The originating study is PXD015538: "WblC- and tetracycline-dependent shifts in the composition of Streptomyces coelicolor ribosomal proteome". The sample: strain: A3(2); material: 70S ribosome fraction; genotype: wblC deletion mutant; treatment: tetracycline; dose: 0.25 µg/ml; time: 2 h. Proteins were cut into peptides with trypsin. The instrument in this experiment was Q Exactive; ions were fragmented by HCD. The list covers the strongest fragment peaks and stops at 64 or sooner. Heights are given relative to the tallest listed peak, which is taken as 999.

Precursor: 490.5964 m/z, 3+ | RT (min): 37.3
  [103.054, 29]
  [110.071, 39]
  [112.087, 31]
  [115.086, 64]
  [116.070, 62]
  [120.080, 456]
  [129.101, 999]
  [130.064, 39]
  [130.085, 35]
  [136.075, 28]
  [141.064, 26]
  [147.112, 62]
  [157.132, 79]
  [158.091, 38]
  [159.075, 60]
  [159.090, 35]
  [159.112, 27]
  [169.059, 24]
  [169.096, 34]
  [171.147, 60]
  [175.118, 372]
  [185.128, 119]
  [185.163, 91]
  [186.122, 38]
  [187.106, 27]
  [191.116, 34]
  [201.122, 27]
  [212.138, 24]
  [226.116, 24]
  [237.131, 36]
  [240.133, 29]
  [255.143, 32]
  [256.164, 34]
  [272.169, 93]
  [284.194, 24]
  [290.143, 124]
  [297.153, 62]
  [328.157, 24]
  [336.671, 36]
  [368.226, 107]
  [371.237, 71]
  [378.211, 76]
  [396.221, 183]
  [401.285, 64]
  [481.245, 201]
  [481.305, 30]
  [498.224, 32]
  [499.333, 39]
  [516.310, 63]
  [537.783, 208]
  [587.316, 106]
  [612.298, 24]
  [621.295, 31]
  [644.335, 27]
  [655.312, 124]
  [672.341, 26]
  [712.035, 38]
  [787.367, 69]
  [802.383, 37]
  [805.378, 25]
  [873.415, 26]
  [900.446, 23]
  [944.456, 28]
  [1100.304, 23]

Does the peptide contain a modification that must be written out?
Yes (cyclisation to pyroglutamate on the N-terminus).

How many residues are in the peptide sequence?
Peptide length = 13 residues.

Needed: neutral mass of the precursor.
The value is 1468.767 Da, the product of (m/z − 1.00728) and 3.

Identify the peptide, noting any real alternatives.
(pyro)-QGKVIAAFPREDR (prob. 99%)

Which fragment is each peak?
175.118: y1
290.143: y2
672.341: y5
336.671: y5^2+
481.245: y8^2+
537.783: y9^2+
587.316: y10^2+
169.059: b2
297.153: b3
396.221: b4
158.091: y1-NH3
655.312: y5-NH3
328.157: y5-NH3^2+
802.383: y6-NH3
873.415: y7-NH3
944.456: y8-NH3
378.211: b4-H2O
141.064: a2
368.226: a4
157.132: internal IA-CO
185.128: internal IA
186.122: internal GK
256.164: internal IAA
284.194: internal VIA
498.224: internal PRED
112.087: immonium R-NH3
120.080: immonium F

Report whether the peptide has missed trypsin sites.
Missed sites: 2, after K3 and R10.